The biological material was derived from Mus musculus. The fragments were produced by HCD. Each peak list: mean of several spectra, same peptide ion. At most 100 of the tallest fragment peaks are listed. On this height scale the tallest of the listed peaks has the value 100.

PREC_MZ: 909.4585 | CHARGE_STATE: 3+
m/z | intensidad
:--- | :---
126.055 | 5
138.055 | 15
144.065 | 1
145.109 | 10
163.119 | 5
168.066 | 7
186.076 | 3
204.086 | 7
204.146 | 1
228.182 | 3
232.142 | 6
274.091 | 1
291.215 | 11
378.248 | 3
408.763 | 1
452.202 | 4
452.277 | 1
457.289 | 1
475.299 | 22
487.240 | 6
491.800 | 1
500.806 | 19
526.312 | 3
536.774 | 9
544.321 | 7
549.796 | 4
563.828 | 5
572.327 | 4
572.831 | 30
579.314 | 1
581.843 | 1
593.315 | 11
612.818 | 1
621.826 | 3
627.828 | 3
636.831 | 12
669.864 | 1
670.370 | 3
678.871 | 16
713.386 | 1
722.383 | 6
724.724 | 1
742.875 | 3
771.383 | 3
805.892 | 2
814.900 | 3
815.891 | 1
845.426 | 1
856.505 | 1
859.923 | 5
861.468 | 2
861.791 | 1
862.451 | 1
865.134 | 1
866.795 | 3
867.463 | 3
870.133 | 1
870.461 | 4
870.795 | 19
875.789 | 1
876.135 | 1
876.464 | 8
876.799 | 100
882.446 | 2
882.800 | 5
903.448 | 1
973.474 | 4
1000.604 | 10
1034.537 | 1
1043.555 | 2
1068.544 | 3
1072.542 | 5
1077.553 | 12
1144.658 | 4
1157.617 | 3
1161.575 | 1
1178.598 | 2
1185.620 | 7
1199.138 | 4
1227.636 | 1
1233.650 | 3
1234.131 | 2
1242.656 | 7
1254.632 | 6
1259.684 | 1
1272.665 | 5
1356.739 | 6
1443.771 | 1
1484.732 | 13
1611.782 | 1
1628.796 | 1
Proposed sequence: [+144.1021]-SPERTEEVLSPDGSPSK[+144.1021]S[+79.9663]PSK[+144.1021], very likely, 95%
Elemental formula: C104[13C]9H189N29[15N]3O43P; Backbone bonds with an ion: 11 of 20; Protein's organism: Mus musculus; Stretches of unproven order: P2-E7, P11-D12, P15-S18
Assignments:
145.109,intact tag
204.146,a1+
232.142,b1+
291.215,y1+
378.248,y2+
408.763,y5-H3PO4++
452.277,y6-H3PO4++
457.289,y3-H2O+
475.299,y3+
487.240,b7++
500.806,y7-H3PO4++
536.774,b8++
544.321,y4-H3PO4+
549.796,y7++
572.831,y9-H3PO4++
593.315,b9++
612.818,y9-H2O++
621.826,y9++
627.828,b10-H2O++
636.831,b10++
678.871,y11-H3PO4++
722.383,y12-H3PO4++
742.875,b12++
771.383,b13++
805.892,b14-H2O++
814.900,b14++
876.799,parent-H3PO4+++
903.448,parent-H2O+++
973.474,b7+
1000.604,y7-H3PO4+
1034.537,b17-NH3++
1072.542,b8+
1077.553,b18-H3PO4++
1144.658,y9-H3PO4+
1157.617,a9+
1185.620,b9+
1199.138,y20-H3PO4++
1254.632,b10-H2O+
1259.684,y10-H3PO4+
1272.665,b10+
1356.739,y11-H3PO4+
1443.771,y12-H3PO4+
1484.732,b12+
1611.782,b14-NH3+
1628.796,b14+